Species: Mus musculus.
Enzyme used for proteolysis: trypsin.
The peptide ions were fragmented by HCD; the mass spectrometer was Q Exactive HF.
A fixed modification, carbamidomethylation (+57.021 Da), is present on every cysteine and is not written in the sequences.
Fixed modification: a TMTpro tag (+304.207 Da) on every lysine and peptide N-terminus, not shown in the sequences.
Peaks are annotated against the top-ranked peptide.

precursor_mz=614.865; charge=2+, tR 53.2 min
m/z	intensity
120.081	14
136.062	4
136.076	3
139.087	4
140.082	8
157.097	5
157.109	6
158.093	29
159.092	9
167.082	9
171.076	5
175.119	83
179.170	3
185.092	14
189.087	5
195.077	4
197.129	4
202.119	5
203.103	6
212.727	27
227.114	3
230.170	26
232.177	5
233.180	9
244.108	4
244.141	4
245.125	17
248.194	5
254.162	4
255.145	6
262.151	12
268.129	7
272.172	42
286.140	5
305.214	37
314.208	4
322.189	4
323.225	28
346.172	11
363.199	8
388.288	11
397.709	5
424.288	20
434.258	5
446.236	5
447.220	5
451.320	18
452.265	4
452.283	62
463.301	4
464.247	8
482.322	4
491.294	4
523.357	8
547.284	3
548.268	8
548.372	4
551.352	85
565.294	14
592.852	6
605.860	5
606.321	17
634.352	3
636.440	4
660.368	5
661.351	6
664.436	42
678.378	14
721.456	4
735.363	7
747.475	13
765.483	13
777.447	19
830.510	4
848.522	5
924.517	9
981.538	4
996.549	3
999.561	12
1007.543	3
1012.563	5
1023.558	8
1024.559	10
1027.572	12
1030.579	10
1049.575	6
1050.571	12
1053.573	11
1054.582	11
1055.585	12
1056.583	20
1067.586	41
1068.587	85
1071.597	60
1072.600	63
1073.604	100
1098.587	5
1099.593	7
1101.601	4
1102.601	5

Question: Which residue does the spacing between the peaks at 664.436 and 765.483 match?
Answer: Gap of 101.047 observed, consistent with residue mass 101.048 for threonine (T).

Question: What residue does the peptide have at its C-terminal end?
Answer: It is arginine (R).

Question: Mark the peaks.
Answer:
- 175.119: y1
- 262.151: y2
- 363.199: y3
- 464.247: y4
- 565.294: y5
- 678.378: y6
- 777.447: y7
- 452.283: b1
- 551.352: b2
- 664.436: b3
- 765.483: b4
- 157.109: y1-H2O
- 158.093: y1-NH3
- 244.141: y2-H2O
- 245.125: y2-NH3
- 346.172: y3-NH3
- 446.236: y4-H2O
- 447.220: y4-NH3
- 547.284: y5-H2O
- 548.268: y5-NH3
- 660.368: y6-H2O
- 661.351: y6-NH3
- 747.475: b4-H2O
- 848.522: b5-H2O
- 424.288: a1
- 523.357: a2
- 636.440: a3
- 605.860: p-H2O(2+)
- 314.208: internal VIT
- 120.081: imm F
- 305.214: tag ion

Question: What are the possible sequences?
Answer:
1. FVITTTSR (prob. 99%)

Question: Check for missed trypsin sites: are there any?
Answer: Count: 0.

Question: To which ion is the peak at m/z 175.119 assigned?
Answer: The identity of the m/z 175.119 peak is y1: the last residue (R), charge 1+.